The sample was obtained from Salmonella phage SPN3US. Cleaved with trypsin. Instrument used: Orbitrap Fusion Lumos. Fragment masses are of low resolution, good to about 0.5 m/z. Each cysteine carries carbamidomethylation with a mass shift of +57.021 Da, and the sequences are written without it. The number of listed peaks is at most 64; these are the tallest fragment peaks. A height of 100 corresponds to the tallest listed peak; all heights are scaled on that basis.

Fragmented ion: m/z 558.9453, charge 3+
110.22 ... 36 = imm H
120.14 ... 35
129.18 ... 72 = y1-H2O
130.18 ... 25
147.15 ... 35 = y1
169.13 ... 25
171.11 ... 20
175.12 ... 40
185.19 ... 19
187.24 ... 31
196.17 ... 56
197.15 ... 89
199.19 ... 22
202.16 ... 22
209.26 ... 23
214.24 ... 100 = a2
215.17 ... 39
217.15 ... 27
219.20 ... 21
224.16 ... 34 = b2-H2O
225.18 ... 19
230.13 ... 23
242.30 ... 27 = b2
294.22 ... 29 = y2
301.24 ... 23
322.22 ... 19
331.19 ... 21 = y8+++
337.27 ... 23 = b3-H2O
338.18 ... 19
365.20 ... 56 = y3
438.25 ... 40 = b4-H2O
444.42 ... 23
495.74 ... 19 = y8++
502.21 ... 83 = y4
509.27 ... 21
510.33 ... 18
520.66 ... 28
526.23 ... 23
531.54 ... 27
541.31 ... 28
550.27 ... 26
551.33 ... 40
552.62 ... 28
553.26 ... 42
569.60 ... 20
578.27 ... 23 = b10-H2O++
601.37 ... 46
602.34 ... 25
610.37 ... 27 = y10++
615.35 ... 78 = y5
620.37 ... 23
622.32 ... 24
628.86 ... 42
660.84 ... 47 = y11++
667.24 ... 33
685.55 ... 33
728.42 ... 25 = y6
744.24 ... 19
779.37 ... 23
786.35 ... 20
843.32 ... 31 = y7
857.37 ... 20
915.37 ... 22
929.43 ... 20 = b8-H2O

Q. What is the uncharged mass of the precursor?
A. 1673.814 Da = 3 × (m/z − 1.00728).

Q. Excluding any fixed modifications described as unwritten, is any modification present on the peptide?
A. Yes, it bears oxidation on M7 and oxidation on M13.

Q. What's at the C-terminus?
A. It is lysine (K).

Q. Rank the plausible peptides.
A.
1) QILTDNM(ox)DILHAM(ox)K: 99%